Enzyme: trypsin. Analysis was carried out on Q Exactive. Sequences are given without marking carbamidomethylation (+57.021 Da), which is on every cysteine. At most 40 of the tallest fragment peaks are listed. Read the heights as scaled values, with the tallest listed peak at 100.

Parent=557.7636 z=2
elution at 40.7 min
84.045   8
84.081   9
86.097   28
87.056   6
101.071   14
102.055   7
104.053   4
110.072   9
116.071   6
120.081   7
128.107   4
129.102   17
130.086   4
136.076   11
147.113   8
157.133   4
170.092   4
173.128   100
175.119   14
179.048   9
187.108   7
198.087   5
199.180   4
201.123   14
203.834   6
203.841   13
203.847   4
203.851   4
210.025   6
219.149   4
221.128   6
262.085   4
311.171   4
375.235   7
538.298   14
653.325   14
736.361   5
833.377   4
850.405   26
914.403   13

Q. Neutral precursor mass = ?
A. In daltons, 1113.513, from (m/z − 1.00728) × 2.

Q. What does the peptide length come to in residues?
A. Its length is 9 residues.

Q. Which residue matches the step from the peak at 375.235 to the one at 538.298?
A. That is a gap of 163.063, so it matches tyrosine (Y) (residue mass 163.063).

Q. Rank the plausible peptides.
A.
1) TVNM(ox)DYSLR: firm, 99%

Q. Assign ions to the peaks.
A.
m/z 86.097: imm L/I
m/z 87.056: imm N
m/z 104.053: imm M
m/z 136.076: imm Y
m/z 173.128: a2
m/z 175.119: y1
m/z 201.123: b2
m/z 262.085: int. NM(ox)
m/z 375.235: y3
m/z 538.298: y4
m/z 653.325: y5
m/z 736.361: y6-CH4SO
m/z 850.405: y7-CH4SO
m/z 914.403: y7